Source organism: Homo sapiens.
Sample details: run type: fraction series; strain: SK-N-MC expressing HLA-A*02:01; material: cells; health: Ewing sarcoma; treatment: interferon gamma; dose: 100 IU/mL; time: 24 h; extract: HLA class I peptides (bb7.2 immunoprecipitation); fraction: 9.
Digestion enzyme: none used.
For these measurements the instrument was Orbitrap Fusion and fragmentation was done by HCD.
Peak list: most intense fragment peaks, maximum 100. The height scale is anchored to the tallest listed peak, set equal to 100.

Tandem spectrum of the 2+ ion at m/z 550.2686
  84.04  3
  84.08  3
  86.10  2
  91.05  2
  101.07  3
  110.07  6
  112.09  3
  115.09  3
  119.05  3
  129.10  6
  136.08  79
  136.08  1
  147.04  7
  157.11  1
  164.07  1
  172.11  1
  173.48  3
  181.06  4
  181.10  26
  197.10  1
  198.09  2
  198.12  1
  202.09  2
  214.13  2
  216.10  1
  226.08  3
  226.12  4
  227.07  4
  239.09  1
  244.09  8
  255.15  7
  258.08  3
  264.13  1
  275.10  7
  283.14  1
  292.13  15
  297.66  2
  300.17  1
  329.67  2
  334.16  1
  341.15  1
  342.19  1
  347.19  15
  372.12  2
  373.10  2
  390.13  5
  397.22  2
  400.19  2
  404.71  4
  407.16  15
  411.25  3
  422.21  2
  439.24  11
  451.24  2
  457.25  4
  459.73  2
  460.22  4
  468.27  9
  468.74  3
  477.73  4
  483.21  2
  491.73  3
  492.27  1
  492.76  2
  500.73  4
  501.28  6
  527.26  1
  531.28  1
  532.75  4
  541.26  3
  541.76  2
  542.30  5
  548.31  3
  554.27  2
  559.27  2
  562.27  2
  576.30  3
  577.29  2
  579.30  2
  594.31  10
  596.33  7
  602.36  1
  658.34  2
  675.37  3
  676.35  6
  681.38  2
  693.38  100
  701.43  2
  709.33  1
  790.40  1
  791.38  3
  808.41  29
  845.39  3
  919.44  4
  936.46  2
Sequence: YQDPQGRHV, 0.99
PTMs: none
Chemical formula: C47H70N16O15
Precursor error: +1.8 ppm
Backbone bonds with an ion: 8 of 8
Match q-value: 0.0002
Observed mass: 1098.523 Da
Annotation:
255.15 y2
411.25 y3
468.27 y4
596.33 y5
693.38 y6
347.19 y6++
808.41 y7
404.71 y7++
936.46 y8
468.74 y8++
292.13 b2
407.16 b3
845.39 b7
491.73 b8++
451.24 y4-NH3
579.30 y5-NH3
676.35 y6-NH3
790.40 y7-H2O
791.38 y7-NH3
919.44 y8-NH3
459.73 y8-H2O++
460.22 y8-NH3++
275.10 b2-NH3
390.13 b3-NH3
483.21 b8-NH3++
264.13 a2
541.26 precursor-H2O++
541.76 precursor-NH3++
198.12 internal-PQ-CO
214.13 internal-GR
216.10 internal-QD-CO
226.12 internal-PQ
244.09 internal-QD
283.14 internal-PQG
341.15 internal-QDP
342.19 internal-QGR
439.24 internal-PQGR
576.30 internal-PQGRH
84.04 imm. Q-NH3
101.07 imm. Q
110.07 imm. H
112.09 imm. R-NH3
136.08 imm. Y